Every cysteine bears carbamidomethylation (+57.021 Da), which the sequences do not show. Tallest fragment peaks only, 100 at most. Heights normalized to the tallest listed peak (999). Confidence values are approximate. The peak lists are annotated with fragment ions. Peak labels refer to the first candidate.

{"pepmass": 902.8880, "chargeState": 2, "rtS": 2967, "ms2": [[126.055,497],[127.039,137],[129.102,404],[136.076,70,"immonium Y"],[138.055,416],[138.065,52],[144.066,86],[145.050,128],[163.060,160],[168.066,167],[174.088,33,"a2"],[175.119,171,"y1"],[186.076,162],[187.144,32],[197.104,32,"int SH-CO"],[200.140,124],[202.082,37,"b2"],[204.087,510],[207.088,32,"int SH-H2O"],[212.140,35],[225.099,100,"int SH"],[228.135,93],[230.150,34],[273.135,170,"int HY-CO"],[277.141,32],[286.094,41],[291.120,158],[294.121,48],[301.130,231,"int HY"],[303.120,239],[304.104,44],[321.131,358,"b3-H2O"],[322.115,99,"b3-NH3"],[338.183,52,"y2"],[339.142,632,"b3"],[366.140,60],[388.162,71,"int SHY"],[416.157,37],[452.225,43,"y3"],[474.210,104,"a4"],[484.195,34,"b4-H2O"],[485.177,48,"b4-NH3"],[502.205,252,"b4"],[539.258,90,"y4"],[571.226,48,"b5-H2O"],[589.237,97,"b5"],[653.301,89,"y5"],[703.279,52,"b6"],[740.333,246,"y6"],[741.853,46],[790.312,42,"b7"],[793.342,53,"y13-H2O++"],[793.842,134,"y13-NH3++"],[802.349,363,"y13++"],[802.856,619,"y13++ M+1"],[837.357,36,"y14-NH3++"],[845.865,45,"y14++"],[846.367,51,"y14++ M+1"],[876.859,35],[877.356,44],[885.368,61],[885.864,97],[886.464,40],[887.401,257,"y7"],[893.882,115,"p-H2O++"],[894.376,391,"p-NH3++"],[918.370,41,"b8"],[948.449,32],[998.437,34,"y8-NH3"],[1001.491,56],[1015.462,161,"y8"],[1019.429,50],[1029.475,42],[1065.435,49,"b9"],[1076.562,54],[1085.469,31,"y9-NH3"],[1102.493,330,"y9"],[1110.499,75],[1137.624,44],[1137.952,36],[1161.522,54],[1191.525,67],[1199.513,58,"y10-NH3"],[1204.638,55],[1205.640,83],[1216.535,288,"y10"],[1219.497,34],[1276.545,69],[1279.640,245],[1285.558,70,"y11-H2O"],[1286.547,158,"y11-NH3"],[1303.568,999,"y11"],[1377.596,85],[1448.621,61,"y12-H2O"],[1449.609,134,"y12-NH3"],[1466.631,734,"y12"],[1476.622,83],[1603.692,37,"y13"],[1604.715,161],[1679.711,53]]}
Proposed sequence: NSHYSNSQFSNSNYR (confidence 0.99)
Modified residues: none; Formula: C75H105N25O28; Calculated monoisotopic mass: 1803.7561 Da; Observed mass: 1803.761 Da; Stretches of unproven order: none

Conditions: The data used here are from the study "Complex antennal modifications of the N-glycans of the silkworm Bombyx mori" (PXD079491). The sample comes from Bombyx mori. Sample details: extract: HILIC glycopeptide enrichment, trypsin in-solution digest. Peptides were produced with trypsin as the protease. For these measurements the instrument was Q Exactive HF and fragmentation was done by HCD.